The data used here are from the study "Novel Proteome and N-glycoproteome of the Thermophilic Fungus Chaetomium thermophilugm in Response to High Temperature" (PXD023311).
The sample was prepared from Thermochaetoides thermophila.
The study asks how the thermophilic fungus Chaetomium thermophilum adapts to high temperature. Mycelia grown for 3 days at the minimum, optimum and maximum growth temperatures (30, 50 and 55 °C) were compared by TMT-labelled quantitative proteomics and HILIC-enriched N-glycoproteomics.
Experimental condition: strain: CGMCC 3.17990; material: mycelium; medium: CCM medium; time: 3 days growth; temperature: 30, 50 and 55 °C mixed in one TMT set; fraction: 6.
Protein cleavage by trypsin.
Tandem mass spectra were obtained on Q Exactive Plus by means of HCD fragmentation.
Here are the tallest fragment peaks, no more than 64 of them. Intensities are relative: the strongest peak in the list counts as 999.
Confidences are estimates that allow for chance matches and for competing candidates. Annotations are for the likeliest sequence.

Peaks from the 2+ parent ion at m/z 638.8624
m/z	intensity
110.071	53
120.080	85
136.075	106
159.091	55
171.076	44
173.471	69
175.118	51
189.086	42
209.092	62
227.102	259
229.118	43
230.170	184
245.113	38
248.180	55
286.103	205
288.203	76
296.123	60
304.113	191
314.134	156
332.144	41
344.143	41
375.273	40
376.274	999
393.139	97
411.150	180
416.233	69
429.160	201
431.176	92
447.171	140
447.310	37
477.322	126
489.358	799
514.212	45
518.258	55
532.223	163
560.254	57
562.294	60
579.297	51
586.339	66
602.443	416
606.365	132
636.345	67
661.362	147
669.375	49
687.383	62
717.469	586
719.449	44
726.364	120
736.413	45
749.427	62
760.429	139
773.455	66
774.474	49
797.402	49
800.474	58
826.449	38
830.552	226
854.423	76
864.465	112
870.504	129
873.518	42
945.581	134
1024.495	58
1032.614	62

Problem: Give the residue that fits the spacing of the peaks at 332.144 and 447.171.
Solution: Spacing 115.027 -> aspartate (D), residue mass 115.027.

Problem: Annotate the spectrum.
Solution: y1 +K(tmt) (376.27); y2 +L (489.36); y3 +L (602.44); y4 +D (717.47); y5 +L (830.55); y6 +D (945.58); y7 +S (1032.61); b2 +(ac)-TT (245.11); b3 +S (332.14); b4 +D (447.17); b5 +L (560.25); b2-18 (227.10); b3-18 (314.13); b4-18 (429.16); internal TS-18 (171.08); internal TS (189.09); internal DL (229.12); internal TSD-18 (286.10); internal TSD (304.11); internal DLD (344.14); internal SDLD (431.18); cleaved tag (230.17)

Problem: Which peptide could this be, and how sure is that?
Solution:
#1 (ac)-TTSDLDLLK(tmt) 0.99